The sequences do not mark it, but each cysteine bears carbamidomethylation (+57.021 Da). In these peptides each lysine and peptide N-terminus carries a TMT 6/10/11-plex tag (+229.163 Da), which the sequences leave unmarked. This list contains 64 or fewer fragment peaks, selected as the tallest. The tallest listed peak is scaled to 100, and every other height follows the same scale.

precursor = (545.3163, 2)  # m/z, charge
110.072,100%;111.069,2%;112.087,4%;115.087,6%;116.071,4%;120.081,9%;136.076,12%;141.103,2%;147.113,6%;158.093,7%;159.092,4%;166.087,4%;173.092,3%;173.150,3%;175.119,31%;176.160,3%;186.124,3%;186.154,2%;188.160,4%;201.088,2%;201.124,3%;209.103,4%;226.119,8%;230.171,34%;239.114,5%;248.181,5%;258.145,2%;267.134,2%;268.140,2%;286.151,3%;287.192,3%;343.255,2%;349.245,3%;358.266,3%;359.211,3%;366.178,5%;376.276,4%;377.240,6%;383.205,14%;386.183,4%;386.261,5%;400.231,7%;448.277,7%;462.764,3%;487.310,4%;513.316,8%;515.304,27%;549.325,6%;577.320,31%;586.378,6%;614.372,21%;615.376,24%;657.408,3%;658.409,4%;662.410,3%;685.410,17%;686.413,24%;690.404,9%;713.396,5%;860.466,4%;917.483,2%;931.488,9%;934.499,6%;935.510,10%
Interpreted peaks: 230.17: intact tag, 577.32: b3, 175.12: y1, 383.21: y3-NH3, 120.08: imm(F), 690.40: b4, 513.32: y4, 400.23: y3, 158.09: y1-NH3, 448.28: b2, 549.33: a3, 377.24: b1, 713.40: y6, 112.09: imm(R-NH3), 286.15: y2-NH3, 662.41: a4, 349.25: a1
ID: FAEIPQR
Estimated probability: 95%
Runners-up: none found
Mods: only the fixed ones
Mass error: -0.1 ppm
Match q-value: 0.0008
Organism: Drosophila melanogaster
Measured neutral mass: 1088.618 Da

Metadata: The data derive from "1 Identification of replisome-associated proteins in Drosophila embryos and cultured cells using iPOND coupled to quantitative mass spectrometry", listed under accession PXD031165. Source species: Drosophila melanogaster. Experimental condition: extract: iPOND streptavidin pull-down of EdU-labelled nascent chromatin; multiplexed conditions: EdU pulse and thymidine chase replicates. The peptides result from digestion with trypsin. For these spectra the fragmentation method was HCD.